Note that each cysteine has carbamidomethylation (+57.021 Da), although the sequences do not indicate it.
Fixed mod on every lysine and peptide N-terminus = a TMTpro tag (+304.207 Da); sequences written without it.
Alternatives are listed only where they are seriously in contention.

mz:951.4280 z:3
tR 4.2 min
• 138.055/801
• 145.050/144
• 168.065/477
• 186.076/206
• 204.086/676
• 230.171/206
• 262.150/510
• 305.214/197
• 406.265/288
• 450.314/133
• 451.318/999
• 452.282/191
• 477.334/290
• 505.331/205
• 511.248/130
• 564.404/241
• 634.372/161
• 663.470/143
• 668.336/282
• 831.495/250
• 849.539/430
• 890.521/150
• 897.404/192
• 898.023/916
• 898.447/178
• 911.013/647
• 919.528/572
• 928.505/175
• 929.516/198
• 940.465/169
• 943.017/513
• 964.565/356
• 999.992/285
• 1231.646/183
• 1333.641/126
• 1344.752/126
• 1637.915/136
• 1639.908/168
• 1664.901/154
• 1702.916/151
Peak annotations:
- 262.150: y2 +SR
- 668.336: y6
- 452.282: b1 +F
- 138.055: HexNAc fragment
- 168.065: HexNAc-2H2O
- 186.076: HexNAc-H2O
- 204.086: HexNAc
- 898.447: Y0++
- 999.992: Y1++
- 305.214: intact tag
Candidate peptides:
- FEN[Glycan:HexNAc2Hex4]QTGFPPPDSR via the M+2 peak | fairly confident, 90%
Modifications: an N-glycan of composition HexNAc2Hex4 on N3; Molecular formula: C114[13C]7H185N21[15N]2O55; Calculated mass: 2849.2562 Da; Explained intensity: 31%; From protein: Versican core protein (VCAN, P13611); Location: 328-340; Stretches of unproven order: E2-F7, P8-D11, S12-R13

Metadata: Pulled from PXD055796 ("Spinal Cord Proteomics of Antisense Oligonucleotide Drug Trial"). The sample was sourced from Homo sapiens. Sample conditions: run type: fraction series; material: spinal cord tissue; extract: high-pH reversed-phase peptide fraction; fraction: 55. Proteins were proteolysed with trypsin. The mass spectrometer used was Orbitrap Astral, with HCD as the fragmentation method.